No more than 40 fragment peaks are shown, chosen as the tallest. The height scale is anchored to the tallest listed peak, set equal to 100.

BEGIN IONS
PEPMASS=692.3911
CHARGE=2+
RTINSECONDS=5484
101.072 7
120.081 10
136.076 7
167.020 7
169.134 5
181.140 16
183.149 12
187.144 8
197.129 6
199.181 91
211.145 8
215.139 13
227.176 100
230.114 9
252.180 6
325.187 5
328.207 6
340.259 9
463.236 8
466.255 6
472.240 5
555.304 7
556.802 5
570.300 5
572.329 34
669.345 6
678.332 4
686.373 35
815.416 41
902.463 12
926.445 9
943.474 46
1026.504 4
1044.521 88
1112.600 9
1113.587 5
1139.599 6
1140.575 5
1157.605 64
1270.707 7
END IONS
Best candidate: ILLTQENPFFR(+6.02)
Est. probability: 99%
Monoisotopic mass: 1382.7654 Da
Error: +1.6 ppm
Cleavages seen: 8 of 10
Protein's organism: Homo sapiens
Precursor neutral mass: 1382.768 Da
Residues whose order the peaks leave open: P8-F9
Fragment annotation:
- imm. Q, 101.072
- imm. F, 120.081
- y1, 181.140
- LT-CO internal, 187.144
- LT-H2O internal, 197.129
- a2, 199.181
- LT internal, 215.139
- b2, 227.176
- TQ internal, 230.114
- y2, 328.207
- b3, 340.259
- y7-H2O++, 463.236
- y7++, 472.240
- y4-NH3, 555.304
- y9-H2O++, 570.300
- y4, 572.329
- y5-NH3, 669.345
- y5, 686.373
- y6, 815.416
- y7-NH3, 926.445
- y7, 943.474
- y8-H2O, 1026.504
- y8, 1044.521
- y9-H2O, 1139.599
- y9-NH3, 1140.575
- y9, 1157.605

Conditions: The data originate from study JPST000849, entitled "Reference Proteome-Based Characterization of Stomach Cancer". Sample organism: Homo sapiens. Conditions of this sample: strain: SNU-1; material: cells; health: stomach cancer; fraction: fraction 7. The sample was digested using trypsin. Setup: Q Exactive, HCD.